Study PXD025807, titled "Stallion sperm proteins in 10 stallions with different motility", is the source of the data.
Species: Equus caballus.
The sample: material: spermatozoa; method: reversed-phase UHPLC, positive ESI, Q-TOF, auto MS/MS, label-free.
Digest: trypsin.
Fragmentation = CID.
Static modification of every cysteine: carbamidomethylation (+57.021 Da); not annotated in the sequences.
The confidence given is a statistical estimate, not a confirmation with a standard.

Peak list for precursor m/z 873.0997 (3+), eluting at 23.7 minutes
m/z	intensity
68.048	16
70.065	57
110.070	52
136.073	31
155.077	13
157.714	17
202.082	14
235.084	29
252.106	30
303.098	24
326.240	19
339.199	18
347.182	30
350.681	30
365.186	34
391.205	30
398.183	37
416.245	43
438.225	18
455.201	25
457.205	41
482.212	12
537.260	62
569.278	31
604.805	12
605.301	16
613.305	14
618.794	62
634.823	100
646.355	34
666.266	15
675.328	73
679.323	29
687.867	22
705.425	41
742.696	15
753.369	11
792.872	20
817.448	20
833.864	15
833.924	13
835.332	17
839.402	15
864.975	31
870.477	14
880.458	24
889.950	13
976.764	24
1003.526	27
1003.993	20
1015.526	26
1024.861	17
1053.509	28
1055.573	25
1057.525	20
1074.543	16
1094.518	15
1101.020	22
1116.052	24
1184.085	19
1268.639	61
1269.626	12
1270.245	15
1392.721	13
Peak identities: 880.458 (y7), 1268.639 (y11), 634.823 (y11++), 889.950 (y15++), 1053.509 (y18++ +TPE), 252.106 (b2 +HN), 365.186 (b3 +L), 613.305 (b5 +FT), 839.402 (b7 +PE), 537.260 (b9++ +PH), 618.794 (b10++ +Y), 675.328 (b11++ +I), 235.084 (b2-NH3), 347.182 (b3-H2O), 339.199 (internal PQL), 398.183 (internal PHY), 70.065 (Imm-P), 110.070 (Imm-H), 136.073 (Imm-Y)
Likeliest peptide: HNLFTPEPHYIPGYAGFYPQLR
Confidence: fairly confident
Modifications: none
Intensity explained: 45%
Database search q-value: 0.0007
Species: Equus caballus
Precursor neutral mass: 2616.277 Da
Order taken from the database: H1-N2, P6-E7, P8-H9, P12-A15, G16-R22